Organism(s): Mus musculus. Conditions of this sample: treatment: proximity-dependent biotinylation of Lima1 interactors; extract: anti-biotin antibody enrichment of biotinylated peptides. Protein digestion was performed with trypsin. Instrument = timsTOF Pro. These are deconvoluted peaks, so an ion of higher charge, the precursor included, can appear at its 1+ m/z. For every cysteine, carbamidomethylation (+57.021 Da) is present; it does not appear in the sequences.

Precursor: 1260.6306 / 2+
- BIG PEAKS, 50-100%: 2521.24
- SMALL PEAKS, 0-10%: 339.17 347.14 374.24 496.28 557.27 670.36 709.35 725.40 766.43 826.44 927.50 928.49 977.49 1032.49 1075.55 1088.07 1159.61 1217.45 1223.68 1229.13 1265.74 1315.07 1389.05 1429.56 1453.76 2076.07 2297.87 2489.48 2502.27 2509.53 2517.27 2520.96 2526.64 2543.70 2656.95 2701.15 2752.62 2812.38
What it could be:
- GM[Oxidation]AAPIIGVTPM[Oxidation]FAVCFFGFGLGK, strong, 90%
Theoretical neutral mass: 2519.2415 Da
Mass error: +2.0 ppm
Matched intensity: 13%
Cleavages seen: 8 of 23
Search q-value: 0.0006
Protein match: Mitochondrial carnitine/acylcarnitine carrier protein (Slc25a20, Q9Z2Z6)
Protein's organism: Mus musculus
Measured neutral mass: 2519.247 Da
Order not shown by the fragments: G1-A4, P5-I6, G8-V9, P11-V15, C16-F17, F18-F20, G21-K24
Peak annotations:
ion	m/z
b4	347.14
y4	374.24
b6	557.27
b7	670.36
y7	725.40
b9	826.44
b10	927.50
y9	1032.49